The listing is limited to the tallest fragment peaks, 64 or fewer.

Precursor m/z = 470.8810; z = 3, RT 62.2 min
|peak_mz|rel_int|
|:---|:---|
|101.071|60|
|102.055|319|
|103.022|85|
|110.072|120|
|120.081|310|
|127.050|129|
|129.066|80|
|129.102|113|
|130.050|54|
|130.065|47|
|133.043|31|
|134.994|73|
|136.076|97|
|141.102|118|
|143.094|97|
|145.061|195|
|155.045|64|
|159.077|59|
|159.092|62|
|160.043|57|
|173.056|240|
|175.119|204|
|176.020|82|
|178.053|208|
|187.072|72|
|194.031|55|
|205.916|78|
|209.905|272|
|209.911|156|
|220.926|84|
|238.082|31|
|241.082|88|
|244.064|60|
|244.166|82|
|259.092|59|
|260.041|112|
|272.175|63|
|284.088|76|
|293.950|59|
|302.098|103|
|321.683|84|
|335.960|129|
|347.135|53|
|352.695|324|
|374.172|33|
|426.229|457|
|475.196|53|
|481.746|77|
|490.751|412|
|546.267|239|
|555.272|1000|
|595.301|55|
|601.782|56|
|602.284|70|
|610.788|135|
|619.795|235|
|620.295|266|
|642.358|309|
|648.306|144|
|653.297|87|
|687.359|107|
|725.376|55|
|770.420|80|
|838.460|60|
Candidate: DGEEEFPFERR
Estimated confidence: almost certain, 99%
Other candidates: none found
Modifications: none
Molecular formula: C61H87N17O22
Precursor error: +0.0 ppm
Matched intensity: 59%
Taxon: Homo sapiens
Neutral mass: 1409.621 Da
Residues the ladder does not order: P7-R10
Peak labels:
102.055: imm. E
120.081: imm. F
145.061: a2
155.045: b2-H2O
159.077: internal GE-CO
173.056: b2
175.119: y1
187.072: internal GE
241.082: internal EE-H2O
259.092: internal EE
284.088: b3-H2O
302.098: b3
352.695: y5(2+)
374.172: internal EFP
426.229: y6(2+)
481.746: y7-H2O(2+)
490.751: y7(2+)
546.267: y8-H2O(2+)
555.272: y8(2+)
610.788: y9-H2O(2+)
619.795: y9(2+)
620.295: y9(2+)+i
648.306: y10(2+)
687.359: y5-NH3

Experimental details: The origin of the sample is Homo sapiens. Sample conditions: strain: U2OS; material: cells; method: Q Exactive HF. Proteins were proteolysed with trypsin. Spectra were acquired by HCD fragmentation.